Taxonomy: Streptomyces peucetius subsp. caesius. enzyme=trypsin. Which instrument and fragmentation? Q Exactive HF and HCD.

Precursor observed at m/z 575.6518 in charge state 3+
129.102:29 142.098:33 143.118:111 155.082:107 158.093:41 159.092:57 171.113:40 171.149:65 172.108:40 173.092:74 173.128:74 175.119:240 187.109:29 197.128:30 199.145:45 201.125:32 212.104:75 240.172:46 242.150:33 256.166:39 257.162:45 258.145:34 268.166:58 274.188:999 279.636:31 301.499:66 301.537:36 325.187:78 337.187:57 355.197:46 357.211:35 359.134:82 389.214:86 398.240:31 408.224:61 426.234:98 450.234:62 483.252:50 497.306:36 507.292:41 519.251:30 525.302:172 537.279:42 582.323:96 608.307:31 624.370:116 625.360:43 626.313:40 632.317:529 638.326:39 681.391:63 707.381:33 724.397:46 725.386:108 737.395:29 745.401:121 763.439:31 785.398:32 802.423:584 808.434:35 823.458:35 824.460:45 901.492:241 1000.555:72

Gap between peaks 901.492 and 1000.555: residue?
A residue mass of 99.068, that of valine (V), matches the observed gap of 99.063.

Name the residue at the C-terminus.
The residue is arginine (R).

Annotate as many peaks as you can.
  175.119 y1 +R
  274.188 y2 +V
  389.214 y3 +D
  632.317 y5 +GW
  745.401 y6 +L
  802.423 y7 +G
  901.492 y8 +V
  1000.555 y9 +V
  626.313 b7
  725.386 b8 +V
  824.460 b9 +V
  158.093 y1-NH3
  257.162 y2-NH3
  279.636 y4-NH3^2
  785.398 y7-NH3
  450.234 b5-H2O
  608.307 b7-H2O
  173.092 a2
  143.118 int GL-CO
  155.082 int PG
  171.113 int GL
  171.149 int VV-CO
  173.128 int LS-CO
  199.145 int VV
  201.125 int LS
  256.166 int VVG
  258.145 int GLS
  268.166 int PGL
  355.197 int PGLS
  359.134 int GWD
  426.234 int PGLSA
  525.302 int PGLSAV
  159.092 immonium W

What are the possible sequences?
{"EAPGLSAVVVGLGWDVR": 0.99}

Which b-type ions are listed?
b7, b8 and b9.

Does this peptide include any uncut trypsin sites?
Zero missed sites.